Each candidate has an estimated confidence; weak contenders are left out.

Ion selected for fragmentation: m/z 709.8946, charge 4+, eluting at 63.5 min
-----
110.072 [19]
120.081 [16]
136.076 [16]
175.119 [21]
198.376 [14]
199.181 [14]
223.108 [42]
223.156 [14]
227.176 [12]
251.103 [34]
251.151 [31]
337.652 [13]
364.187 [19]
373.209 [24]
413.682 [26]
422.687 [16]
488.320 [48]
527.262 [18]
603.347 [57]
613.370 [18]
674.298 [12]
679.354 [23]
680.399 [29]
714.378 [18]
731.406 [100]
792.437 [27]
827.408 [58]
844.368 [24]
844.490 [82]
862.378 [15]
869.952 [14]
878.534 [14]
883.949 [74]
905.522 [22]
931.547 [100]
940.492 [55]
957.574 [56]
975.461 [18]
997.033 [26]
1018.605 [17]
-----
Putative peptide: HLEFM(+15.99)TSIPERPAQLLLLQDSLLR (almost certain, 99%)
Mods: oxidation on M5
Elemental formula: C127H210N34O37S
Precursor mass error: +6.2 ppm
Share of listed intensity explained: 75%
Protein match: Calcineurin-binding protein cabin-1 (CABIN1, Q9Y6J0)
Neutral mass: 2835.549 Da
Order not shown by the fragments: H1-L2, E3-F4, T6-S7, P9-Q14, S21-L23
Peak labels: 175.119 = y1, 488.320 = y4, 603.347 = y5, 731.406 = y6, 844.490 = y7, 957.574 = y8, 931.547 = y16^2+, 251.151 = b2, 527.262 = b4, 674.298 = b5, 337.652 = b5^2+, 862.378 = b7, 975.461 = b8, 827.408 = b14^2+, 883.949 = b15^2+, 940.492 = b16^2+, 997.033 = b17^2+, 714.378 = y6-NH3, 844.368 = b7-H2O, 422.687 = b7-H2O^2+, 223.156 = a2, 199.181 = internal LL-CO, 227.176 = internal LL, 679.354 = internal PERPAQ, 110.072 = H immonium, 120.081 = F immonium
Probably co-isolated: SYLLVYYPHIVVPPLPEK (3+, m/z 709.74): 251.103 = b2, 364.187 = b3, 373.209 = y3, 680.399 = y6, 878.534 = y8

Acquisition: This one is from Homo sapiens. Sample conditions: strain: HEK293; material: cells; fraction: 08. Digestion of the proteins employed trypsin. Fragmentation: HCD.